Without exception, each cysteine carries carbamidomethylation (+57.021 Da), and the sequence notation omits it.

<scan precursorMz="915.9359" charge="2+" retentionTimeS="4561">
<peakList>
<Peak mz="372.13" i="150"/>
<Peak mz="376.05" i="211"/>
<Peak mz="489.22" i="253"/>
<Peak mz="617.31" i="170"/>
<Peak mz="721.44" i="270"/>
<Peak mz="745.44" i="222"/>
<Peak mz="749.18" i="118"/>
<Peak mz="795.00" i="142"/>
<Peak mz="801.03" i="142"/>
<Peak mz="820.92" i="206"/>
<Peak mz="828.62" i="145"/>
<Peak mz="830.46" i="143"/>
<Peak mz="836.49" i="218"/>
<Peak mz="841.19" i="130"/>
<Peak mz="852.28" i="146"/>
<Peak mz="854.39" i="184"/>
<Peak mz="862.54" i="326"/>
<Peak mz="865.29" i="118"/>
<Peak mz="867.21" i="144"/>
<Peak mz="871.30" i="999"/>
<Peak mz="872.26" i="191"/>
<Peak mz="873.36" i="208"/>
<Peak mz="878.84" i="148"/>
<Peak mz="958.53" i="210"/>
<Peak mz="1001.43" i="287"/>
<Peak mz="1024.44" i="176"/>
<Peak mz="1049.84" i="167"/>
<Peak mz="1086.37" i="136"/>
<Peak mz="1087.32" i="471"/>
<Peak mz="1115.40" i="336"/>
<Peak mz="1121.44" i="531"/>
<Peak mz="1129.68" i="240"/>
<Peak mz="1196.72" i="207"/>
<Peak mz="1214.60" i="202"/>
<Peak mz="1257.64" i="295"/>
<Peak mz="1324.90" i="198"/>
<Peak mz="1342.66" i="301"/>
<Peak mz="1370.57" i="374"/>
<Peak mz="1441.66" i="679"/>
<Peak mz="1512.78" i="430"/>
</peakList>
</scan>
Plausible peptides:
1. DEMIQQQQQQLAAQTA [99%]
Modified residues: none | Cleavages seen: 10 of 15 | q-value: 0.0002 | Measured neutral mass: 1829.857 Da | Residues whose order the peaks leave open: D1-M3, Q14-A16
Ions assigned: 372.13: y4-H2O; 376.05: b3; 489.22: b4; 617.31: b5; 745.44: b6; 830.46: y8; 873.36: b7; 958.53: y9; 1001.43: b8; 1214.60: y11; 1257.64: b10; 1342.66: y12; 1370.57: b11; 1441.66: b12; 1512.78: b13

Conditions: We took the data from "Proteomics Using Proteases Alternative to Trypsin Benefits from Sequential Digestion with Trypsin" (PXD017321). Organism(s): Schizosaccharomyces pombe OY26. Experimental condition: strain: oy26; material: whole cell lysate; extract: in-gel digest with AspN. The protein sample was treated with Asp-N for digestion. For these measurements the instrument was LTQ Orbitrap Elite and fragmentation was done by CID. The fragment scans are low resolution (about ±0.5 m/z).